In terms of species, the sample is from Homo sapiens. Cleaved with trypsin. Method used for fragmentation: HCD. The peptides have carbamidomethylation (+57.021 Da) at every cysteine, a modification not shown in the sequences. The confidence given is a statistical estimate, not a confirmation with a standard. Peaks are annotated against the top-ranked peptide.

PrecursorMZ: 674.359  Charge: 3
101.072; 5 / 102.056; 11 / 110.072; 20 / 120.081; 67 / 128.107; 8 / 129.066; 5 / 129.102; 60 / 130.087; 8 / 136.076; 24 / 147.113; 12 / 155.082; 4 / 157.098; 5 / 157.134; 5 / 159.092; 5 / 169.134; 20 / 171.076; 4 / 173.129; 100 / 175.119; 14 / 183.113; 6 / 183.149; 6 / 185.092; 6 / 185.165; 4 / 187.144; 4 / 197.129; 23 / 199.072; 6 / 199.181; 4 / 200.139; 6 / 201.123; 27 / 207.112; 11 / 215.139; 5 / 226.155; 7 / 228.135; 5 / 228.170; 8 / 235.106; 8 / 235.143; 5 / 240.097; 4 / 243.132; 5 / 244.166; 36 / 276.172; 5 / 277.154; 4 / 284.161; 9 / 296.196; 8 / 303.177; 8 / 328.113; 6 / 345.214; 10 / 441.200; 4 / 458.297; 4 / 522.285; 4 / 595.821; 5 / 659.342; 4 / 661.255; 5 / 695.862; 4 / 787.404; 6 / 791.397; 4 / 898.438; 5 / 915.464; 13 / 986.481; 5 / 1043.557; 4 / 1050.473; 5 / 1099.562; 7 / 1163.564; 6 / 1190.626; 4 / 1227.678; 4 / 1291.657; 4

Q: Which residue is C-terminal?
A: The residue is lysine (K).

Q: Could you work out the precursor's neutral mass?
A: 2020.055 Da, where the mass equals 3 times (m/z − 1.00728).

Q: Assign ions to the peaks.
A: 147.113: y1 +K; 244.166: y2 +P; 345.214: y3 +T; 458.297: y4 +I; 1050.473: y9; 1163.564: y10 +L; 1291.657: y11 +K; 695.862: y12^2 +V; 201.123: b2 +SI; 129.102: y1-H2O; 130.087: y1-NH3; 226.155: y2-H2O; 986.481: y9-CH4SO; 1099.562: y10-CH4SO; 183.113: b2-H2O; 173.129: a2; 157.098: int. SP-CO; 169.134: int. PV-CO; 185.092: int. SP; 187.144: int. IT-CO; 197.129: int. PV; 200.139: int. LN-CO; 207.112: int. FS-CO; 215.139: int. IT; 228.135: int. LN; 228.170: int. VK; 235.106: int. FS; 284.161: int. SPV; 296.196: int. PVV; 102.056: imm E; 120.081: imm F

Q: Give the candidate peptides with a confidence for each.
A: SIFSPVVKLNSEM[+15.9949]DITPK (almost certain)